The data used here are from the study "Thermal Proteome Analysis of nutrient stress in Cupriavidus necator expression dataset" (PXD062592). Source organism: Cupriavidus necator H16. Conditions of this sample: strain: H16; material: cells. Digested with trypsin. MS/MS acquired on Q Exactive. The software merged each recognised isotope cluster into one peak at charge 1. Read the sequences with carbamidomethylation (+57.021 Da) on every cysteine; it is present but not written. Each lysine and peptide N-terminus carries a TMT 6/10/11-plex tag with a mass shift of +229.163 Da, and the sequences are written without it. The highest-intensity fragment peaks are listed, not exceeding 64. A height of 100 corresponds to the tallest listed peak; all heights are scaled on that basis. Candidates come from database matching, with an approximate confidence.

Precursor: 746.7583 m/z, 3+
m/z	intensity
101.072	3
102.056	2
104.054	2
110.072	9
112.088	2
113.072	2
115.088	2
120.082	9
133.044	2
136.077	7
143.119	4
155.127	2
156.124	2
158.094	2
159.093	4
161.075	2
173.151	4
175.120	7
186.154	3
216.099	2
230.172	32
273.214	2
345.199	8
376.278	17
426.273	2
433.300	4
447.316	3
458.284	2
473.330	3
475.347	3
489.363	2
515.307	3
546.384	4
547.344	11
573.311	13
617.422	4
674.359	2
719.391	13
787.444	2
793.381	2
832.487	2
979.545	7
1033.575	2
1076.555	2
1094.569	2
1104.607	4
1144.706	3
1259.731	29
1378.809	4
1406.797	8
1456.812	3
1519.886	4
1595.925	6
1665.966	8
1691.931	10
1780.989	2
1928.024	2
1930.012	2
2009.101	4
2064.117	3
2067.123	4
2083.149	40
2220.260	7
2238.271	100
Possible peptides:
1. DLDTLKDFIGDNGK (0.99)
Calculated mass: 2237.2512 Da
Matched intensity: 63%
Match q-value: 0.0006
Protein: Small ribosomal subunit protein bS18 (rpsR, Q0K9E7)
Protein positions: 41-54
Order not shown by the fragments: G10-D11
Annotated peaks:
101.072	3	none
102.056	2	none
104.054	2	none
110.072	9	none
112.088	2	none
113.072	2	none
115.088	2	none
120.082	9	imm(F)
133.044	2	none
136.077	7	none
143.119	4	none
155.127	2	none
156.124	2	none
158.094	2	none
159.093	4	none
161.075	2	none
173.151	4	none
175.120	7	none
186.154	3	none
216.099	2	none
230.172	32	intact tag
273.214	2	none
345.199	8	b1
376.278	17	y1
426.273	2	none
433.300	4	y2
447.316	3	none
458.284	2	b2
473.330	3	none
475.347	3	none
489.363	2	none
515.307	3	none
546.384	4	none
547.344	11	y3
573.311	13	b3
617.422	4	none
674.359	2	b4
719.391	13	y5
787.444	2	b5
793.381	2	none
832.487	2	none
979.545	7	y7
1033.575	2	none
1076.555	2	y8-H2O
1094.569	2	y8
1104.607	4	none
1144.706	3	b6
1259.731	29	b7
1378.809	4	a8
1406.797	8	b8
1456.812	3	none
1519.886	4	b9
1595.925	6	none
1665.966	8	y11
1691.931	10	b11
1780.989	2	y12
1928.024	2	none
1930.012	2	none
2009.101	4	none
2064.117	3	none
2067.123	4	none
2083.149	40	none
2220.260	7	none
2238.271	100	p